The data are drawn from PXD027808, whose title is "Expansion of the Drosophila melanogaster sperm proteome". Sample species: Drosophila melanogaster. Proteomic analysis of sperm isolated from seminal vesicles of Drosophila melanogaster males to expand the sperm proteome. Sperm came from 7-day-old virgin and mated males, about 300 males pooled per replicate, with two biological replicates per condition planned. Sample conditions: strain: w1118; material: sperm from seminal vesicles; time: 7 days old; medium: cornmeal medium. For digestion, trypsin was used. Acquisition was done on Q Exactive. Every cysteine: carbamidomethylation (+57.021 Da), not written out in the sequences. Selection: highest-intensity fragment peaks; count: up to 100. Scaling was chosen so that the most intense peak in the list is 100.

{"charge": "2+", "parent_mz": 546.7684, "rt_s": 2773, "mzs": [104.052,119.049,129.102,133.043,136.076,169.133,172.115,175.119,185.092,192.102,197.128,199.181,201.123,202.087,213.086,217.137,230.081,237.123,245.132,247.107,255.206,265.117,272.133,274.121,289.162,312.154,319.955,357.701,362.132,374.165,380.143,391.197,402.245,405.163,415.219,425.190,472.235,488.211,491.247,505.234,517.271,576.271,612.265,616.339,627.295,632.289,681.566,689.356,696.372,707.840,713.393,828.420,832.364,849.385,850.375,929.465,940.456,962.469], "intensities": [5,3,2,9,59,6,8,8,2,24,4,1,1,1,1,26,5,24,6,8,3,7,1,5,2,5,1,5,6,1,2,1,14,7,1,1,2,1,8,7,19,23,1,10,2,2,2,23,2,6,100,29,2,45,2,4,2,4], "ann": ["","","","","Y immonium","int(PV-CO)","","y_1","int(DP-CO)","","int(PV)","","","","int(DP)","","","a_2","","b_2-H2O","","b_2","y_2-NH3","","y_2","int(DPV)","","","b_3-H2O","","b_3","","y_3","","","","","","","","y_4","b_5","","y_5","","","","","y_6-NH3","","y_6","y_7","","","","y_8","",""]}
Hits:
1. YTDPVDINR (99%)
PTMs: none | Monoisotopic mass: 1091.5247 Da | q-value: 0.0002 | Protein: GH12158p (anon-WO0140519.42, Q9VFT7) | Organism: Drosophila melanogaster | Stretches of unproven order: none